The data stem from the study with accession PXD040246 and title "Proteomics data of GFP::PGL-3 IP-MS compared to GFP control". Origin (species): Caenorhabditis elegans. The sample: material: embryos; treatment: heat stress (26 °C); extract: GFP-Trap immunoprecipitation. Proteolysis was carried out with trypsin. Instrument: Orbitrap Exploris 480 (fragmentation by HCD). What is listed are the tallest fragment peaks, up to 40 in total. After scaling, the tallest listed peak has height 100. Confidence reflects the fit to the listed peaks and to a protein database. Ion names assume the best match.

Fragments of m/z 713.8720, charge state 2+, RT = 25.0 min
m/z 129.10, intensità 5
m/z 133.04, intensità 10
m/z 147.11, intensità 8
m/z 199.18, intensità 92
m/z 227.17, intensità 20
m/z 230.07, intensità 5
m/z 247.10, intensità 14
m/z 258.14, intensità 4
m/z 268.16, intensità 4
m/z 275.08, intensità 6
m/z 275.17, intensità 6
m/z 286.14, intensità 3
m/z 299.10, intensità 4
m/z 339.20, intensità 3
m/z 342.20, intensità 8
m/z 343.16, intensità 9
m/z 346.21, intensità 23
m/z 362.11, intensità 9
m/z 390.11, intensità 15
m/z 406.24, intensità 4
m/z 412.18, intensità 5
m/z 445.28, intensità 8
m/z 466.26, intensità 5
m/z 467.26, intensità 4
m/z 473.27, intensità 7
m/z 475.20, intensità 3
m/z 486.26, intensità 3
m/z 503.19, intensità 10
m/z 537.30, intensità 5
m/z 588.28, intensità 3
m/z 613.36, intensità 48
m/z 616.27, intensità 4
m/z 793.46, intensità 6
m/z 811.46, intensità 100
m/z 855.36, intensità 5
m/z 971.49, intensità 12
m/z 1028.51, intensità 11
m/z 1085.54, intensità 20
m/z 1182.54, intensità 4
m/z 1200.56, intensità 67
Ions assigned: {"147.11": "y1", "275.17": "y2", "346.21": "y3", "445.28": "y4", "613.36": "y6", "811.46": "y8", "406.24": "y8²⁺", "971.49": "y9", "486.26": "y9²⁺", "1028.51": "y10", "1085.54": "y11", "1200.56": "y12", "227.17": "b2", "342.20": "b3", "616.27": "b6", "129.10": "y1-H2O", "258.14": "y2-NH3", "1182.54": "y12-H2O", "199.18": "a2", "588.28": "a6", "230.07": "int. DGG", "268.16": "int. PAV", "275.08": "int. GGC(cam)", "339.20": "int. PAVA", "343.16": "int. IDGG", "390.11": "int. DGGC(cam)", "466.26": "int. PTPAV", "467.26": "int. PAVAQ", "537.30": "int. PTPAVA", "133.04": "imm(C(cam))"}
Possible peptides:
  LIDGGC(cam)PTPAVAQK: 0.99
Chemical formula: C61H103N17O20S | Bonds covered: 10 of 13 | From protein: NOmpA Homolog (Drosophila nompA: no mechanoreceptor potential A) (noah-1, Q8T3B7) | Neutral mass: 1425.729 Da